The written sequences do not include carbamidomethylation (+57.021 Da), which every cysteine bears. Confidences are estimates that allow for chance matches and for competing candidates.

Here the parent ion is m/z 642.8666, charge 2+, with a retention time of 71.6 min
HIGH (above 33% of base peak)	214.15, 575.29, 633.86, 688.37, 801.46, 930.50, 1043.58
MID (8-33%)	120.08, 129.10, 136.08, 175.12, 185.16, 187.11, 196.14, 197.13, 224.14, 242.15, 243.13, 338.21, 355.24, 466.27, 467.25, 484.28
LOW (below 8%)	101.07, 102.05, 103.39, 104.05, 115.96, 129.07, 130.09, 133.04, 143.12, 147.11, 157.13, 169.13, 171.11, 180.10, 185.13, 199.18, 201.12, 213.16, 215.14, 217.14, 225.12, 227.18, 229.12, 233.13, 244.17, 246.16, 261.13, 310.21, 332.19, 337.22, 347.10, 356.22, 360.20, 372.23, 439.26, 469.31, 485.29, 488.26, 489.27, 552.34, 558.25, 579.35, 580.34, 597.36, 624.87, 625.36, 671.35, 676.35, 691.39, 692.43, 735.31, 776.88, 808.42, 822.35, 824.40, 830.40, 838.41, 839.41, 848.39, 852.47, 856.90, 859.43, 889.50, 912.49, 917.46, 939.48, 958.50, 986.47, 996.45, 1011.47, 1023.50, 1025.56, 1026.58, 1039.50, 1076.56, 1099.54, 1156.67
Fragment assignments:
y1: 175.12
y2: 246.16
y3: 360.20
y4: 488.26
y5: 575.29
y6: 688.37
y7: 801.46
y8: 930.50
y9: 1043.58
y10: 1156.67
b2: 242.15
b3: 355.24
b4: 484.28
b5: 597.36
y6-NH3: 671.35
y8-H2O: 912.49
b2-H2O: 224.14
b2-NH3: 225.12
b3-H2O: 337.22
b3-NH3: 338.21
b4-H2O: 466.27
b4-NH3: 467.25
b5-H2O: 579.35
b6-H2O: 692.43
a1: 101.07
a2: 214.15
p-H2O^2: 633.86
int(IL-CO): 199.18
int(IS): 201.12
int(LE-CO): 215.14
int(IL): 227.18
int(LE): 243.13
int(ILE): 356.22
immonium E: 102.05
Assignment: QILEIISQNAR - confident
Mods: none
Explained intensity: 71%
Bonds covered: 10 of 10
Neutral mass: 1283.719 Da
Order not fixed by the main ion series: none

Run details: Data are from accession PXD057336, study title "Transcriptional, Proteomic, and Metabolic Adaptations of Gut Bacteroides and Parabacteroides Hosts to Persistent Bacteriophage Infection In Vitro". Digested with trypsin. MS/MS on Orbitrap Exploris 480, fragmentation by HCD.